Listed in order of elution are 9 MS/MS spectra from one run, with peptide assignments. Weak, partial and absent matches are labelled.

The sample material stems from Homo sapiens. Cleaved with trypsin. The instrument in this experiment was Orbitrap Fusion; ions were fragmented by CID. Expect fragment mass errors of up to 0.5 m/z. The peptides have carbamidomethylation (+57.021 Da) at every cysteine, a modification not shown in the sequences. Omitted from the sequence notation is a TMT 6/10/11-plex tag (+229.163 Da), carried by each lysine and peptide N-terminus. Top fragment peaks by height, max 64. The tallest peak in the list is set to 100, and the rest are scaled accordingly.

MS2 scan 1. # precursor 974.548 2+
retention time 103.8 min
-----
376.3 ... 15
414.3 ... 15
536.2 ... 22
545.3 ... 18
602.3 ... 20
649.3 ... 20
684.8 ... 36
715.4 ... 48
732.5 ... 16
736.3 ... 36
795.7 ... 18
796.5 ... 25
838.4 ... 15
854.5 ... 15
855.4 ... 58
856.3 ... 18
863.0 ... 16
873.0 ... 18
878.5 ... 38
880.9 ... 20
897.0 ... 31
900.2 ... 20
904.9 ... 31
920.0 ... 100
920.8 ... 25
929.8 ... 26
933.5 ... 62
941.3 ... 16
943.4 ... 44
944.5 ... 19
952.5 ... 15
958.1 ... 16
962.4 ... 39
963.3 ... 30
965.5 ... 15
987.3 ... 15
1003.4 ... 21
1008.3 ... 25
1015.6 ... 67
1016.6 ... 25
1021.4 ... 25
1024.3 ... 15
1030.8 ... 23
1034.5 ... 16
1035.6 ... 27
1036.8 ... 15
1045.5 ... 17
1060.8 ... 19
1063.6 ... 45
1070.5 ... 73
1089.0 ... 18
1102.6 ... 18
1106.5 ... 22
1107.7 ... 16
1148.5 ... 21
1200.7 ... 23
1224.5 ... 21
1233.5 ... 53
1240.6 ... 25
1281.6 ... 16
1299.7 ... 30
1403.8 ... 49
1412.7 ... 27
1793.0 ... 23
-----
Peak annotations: y1 +K 376.3, y2 +C 536.2, y3 +L 649.3, y6 +GQV 933.5, y7 +H 1070.5, y8 +Y 1233.5, y10 +GL 1403.8, b2 +AL 414.3, b3 +M 545.3, b4 +G 602.3, b5 +L 715.4, b6 +Y 878.5, b7 +H 1015.6, b9 +GQ 1200.7, b10 +V 1299.7, b11 +L 1412.7, b10-H2O 1281.6, parent-H2O²⁺ 965.5, b7 13C 1016.6
Likeliest peptide: ALMGLYHGQVLCK
P(correct): 0.99

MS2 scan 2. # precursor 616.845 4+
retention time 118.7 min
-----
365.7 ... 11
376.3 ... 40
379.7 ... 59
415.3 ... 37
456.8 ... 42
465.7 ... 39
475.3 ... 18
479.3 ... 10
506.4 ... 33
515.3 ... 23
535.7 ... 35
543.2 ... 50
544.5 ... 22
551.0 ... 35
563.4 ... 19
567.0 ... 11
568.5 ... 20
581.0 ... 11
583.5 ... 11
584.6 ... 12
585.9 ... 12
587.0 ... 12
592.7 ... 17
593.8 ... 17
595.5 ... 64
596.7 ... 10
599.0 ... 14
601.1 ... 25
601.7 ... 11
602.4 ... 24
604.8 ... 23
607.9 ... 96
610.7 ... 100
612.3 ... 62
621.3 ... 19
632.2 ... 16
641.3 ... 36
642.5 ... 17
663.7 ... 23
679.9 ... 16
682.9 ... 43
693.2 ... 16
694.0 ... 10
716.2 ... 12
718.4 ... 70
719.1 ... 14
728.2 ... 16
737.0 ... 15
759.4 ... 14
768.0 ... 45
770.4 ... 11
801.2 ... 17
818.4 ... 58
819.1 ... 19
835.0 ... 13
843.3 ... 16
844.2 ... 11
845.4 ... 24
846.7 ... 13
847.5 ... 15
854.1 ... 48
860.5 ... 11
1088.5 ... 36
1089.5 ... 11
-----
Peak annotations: y1 +K 376.3, y2 +V 475.3, y3 +H 612.3, y4 +F 759.4, y7²⁺ +TQF 568.5, y9²⁺ +TQ 682.9, y10²⁺ +A 718.4, y11²⁺ +V 768.0, y12²⁺ +T 818.4, y13²⁺ +A 854.1, b3 +IMF 621.3, b4²⁺ +H 379.7, b5²⁺ +A 415.3, b6²⁺ +T 465.7, b7²⁺ +V 515.3, b8²⁺ +A 551.0, b9²⁺ +T 601.7, b11²⁺ +QT 716.2
Likeliest peptide: IMFHATVATQTQFFHVK
P(correct): 0.99

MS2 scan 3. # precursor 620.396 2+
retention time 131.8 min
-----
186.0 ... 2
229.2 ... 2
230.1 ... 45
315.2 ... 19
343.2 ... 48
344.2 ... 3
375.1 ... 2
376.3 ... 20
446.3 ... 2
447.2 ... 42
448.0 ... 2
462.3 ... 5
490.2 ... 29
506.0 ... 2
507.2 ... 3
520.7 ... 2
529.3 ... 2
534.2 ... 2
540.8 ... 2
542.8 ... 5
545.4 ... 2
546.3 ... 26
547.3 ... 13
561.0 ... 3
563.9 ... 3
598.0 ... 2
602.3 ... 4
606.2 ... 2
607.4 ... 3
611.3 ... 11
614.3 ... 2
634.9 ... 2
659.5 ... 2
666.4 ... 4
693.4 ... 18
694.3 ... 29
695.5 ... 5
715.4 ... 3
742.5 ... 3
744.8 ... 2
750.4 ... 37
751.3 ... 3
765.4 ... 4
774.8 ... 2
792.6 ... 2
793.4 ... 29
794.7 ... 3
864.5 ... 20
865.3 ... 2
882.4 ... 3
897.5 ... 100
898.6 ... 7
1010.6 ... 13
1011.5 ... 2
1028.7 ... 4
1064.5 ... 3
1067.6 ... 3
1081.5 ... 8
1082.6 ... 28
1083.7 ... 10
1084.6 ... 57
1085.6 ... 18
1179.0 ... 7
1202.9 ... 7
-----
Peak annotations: y1 +K 376.3, y2 +A 447.2, y3 +V 546.3, y4 +F 693.4, y5 +G 750.4, y6 +F 897.5, b1 +I 343.2, b2 +F 490.2, b3 +G 547.3, b4 +F 694.3, b5 +V 793.4, b6 +A 864.5, a1 315.2, a2 462.3, a4 666.4, a5 765.4, parent-H2O²⁺ 611.3, b4 13C 695.5, y5 13C 751.3, b6 13C 865.3, y6 13C 898.6
Likeliest peptide: IFGFVAK
P(correct): 0.99

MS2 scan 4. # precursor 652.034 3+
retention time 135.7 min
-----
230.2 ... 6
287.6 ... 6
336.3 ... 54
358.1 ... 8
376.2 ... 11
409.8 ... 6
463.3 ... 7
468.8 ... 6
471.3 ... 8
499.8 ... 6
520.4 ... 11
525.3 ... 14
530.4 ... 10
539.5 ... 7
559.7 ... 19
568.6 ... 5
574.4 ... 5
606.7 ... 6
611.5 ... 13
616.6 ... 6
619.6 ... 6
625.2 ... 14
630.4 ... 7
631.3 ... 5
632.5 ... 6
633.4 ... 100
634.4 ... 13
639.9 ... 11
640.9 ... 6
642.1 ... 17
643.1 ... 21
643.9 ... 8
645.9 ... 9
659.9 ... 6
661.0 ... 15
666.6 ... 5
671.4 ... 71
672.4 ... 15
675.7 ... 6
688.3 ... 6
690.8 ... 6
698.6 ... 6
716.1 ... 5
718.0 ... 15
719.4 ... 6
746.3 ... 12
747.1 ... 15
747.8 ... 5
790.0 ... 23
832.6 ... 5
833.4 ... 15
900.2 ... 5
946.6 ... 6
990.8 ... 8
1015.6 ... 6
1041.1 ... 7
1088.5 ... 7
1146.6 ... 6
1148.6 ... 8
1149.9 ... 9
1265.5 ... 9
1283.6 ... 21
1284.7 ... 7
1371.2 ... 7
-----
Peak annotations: y1 +K 376.2, y3 +PT 574.4, y3²⁺ 287.6, y4 +P 671.4, y4²⁺ 336.3, y5²⁺ +F 409.8, b1 +Q 358.1, b6²⁺ 468.8, b9 +LSF 1283.6, b9²⁺ 642.1, b10²⁺ +P 690.8, b8-H2O²⁺ 559.7, b9-H2O²⁺ 633.4, b7²⁺ or b3-NH3 525.3, b12²⁺ or y12-H2O²⁺ 790.0, y4 13C 672.4, b9 13C 1284.7
Likeliest peptide: QALCYALSFPPTK
P(correct): 0.90

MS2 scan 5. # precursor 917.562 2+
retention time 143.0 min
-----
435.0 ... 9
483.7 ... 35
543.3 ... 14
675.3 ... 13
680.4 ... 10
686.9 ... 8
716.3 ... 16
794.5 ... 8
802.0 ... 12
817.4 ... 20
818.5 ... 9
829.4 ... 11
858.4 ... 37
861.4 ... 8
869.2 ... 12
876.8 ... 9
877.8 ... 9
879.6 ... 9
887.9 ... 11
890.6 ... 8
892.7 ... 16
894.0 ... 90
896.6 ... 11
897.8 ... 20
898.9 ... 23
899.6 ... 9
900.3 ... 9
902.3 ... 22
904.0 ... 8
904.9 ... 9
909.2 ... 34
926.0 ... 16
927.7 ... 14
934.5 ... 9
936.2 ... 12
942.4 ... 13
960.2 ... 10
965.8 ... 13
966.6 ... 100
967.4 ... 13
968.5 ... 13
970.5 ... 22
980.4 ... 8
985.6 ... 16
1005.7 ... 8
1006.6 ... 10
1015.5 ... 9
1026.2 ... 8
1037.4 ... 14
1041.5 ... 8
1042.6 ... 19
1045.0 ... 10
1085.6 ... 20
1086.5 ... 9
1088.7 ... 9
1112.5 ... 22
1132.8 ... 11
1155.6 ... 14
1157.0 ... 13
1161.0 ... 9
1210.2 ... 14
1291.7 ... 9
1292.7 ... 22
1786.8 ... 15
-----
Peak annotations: y6 716.3, y7 +L 829.4, y8 +L 942.4, y9 +V 1041.5, y11 +HL 1291.7, b3 +SLL 543.3, b4 +H 680.4, b6 +LV 892.7, b7 +L 1005.7
Likeliest peptide: SLLHLVLLGNQIER
P(correct): 0.90

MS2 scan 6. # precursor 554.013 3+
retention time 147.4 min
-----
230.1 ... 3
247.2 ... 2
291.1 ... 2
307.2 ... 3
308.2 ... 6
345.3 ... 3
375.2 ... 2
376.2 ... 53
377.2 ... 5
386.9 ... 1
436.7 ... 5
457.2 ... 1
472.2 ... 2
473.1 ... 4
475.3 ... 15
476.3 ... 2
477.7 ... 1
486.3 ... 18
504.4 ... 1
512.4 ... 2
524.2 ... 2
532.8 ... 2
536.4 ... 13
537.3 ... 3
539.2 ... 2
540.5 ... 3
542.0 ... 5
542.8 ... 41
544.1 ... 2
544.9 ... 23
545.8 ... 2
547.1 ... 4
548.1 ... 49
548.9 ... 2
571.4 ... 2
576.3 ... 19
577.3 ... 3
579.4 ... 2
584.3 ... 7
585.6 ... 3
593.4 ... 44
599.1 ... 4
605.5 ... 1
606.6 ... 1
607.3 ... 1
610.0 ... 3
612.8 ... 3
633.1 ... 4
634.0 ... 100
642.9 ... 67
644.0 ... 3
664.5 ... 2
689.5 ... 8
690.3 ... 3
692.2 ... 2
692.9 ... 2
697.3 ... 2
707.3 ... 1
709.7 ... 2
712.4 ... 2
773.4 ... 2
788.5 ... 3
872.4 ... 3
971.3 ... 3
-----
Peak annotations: y1 +K 376.2, y2 +V 475.3, y3 +T 576.3, y4 +L 689.5, y4²⁺ 345.3, y5 +V 788.5, b5 773.4, b6 +V 872.4, b6²⁺ 436.7, b7²⁺ +V 486.3, b8²⁺ +L 542.8, b9²⁺ +T 593.4, b10²⁺ +V 642.9, b9-H2O²⁺ 584.3, b10-H2O²⁺ 634.0, parent-H2O³⁺ 548.1, y1 13C 377.2, y2 13C 476.3, y3 13C 577.3, y4 13C 690.3
Likeliest peptide: NLMNAVVLTVK
P(correct): 0.99

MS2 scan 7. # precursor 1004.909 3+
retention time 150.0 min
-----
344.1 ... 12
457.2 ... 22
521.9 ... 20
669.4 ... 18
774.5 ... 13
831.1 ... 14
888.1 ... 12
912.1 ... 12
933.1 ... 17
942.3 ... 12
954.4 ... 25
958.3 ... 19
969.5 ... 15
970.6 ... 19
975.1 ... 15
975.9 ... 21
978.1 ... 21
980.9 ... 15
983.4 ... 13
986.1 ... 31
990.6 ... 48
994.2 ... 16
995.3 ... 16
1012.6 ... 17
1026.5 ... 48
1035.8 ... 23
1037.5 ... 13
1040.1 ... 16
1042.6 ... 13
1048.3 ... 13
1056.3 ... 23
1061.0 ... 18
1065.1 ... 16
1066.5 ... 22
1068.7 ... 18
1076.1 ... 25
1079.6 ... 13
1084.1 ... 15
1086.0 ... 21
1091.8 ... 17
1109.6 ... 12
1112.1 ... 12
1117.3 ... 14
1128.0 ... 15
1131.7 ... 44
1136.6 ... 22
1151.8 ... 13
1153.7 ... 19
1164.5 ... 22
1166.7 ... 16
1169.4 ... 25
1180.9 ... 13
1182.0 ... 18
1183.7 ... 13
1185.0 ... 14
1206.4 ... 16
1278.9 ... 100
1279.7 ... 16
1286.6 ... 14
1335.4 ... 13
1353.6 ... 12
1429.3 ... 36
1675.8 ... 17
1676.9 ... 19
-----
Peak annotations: y16 1675.8, y19²⁺ +PPT 986.1, y20²⁺ +K 1164.5, y22²⁺ +PM 1278.9, y23²⁺ +I 1335.4, b1 +N 344.1, b2 +I 457.2, b5 +PMK 1042.6, b5²⁺ 521.9, b8²⁺ +PPT 669.4, b10²⁺ +PL 774.5, b11²⁺ +L 831.1, b12²⁺ +N 888.1, b16²⁺ 1076.1, b20²⁺ 1286.6, y16 13C 1676.9
Likeliest peptide: NIPMKPPTPLLNTTSSLSGYPLGR
P(correct): 0.90

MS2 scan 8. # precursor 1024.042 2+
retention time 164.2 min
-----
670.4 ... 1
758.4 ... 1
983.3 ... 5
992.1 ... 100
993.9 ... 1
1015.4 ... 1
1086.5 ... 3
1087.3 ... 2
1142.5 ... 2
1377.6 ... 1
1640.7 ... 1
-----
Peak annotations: y7 758.4, b5 670.4, b9 1142.5
Likeliest peptide: LGNGVQCLAM(+15.99)GWGLLGR
P(correct): 0.60
Not ruled out: something unlisted, probability 0.40

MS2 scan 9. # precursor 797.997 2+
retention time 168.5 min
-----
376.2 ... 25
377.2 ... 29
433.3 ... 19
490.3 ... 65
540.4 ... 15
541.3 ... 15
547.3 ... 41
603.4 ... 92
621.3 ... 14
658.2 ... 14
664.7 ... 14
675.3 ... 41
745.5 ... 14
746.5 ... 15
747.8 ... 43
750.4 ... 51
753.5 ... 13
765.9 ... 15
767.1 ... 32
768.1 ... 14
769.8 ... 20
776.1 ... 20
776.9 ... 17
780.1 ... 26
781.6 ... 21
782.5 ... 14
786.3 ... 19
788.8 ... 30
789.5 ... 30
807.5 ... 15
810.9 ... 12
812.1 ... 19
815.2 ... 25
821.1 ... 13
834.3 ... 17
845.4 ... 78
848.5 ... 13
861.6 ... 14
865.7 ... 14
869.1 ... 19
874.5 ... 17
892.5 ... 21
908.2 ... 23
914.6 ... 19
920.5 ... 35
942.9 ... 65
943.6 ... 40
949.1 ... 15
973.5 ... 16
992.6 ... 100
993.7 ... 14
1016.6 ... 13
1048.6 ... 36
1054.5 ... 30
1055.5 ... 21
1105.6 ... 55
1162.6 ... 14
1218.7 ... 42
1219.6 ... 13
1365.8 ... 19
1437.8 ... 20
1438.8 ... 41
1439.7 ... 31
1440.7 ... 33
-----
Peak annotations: y1 +K 376.2, y2 +G 433.3, y3 +N 547.3, y4 +Q 675.3, y6 +GL 845.4, y7 +F 992.6, y8 +L 1105.6, y9 +L 1218.7, b1 +F 377.2, b2 +L 490.3, b3 +L 603.4, b4 +F 750.4, b5 +G 807.5, b6 +L 920.5, b7 +Q 1048.6, b8 +N 1162.6, parent-H2O²⁺ 788.8, y7 13C 993.7
Likeliest peptide: FLLFGLQNGK
P(correct): 0.90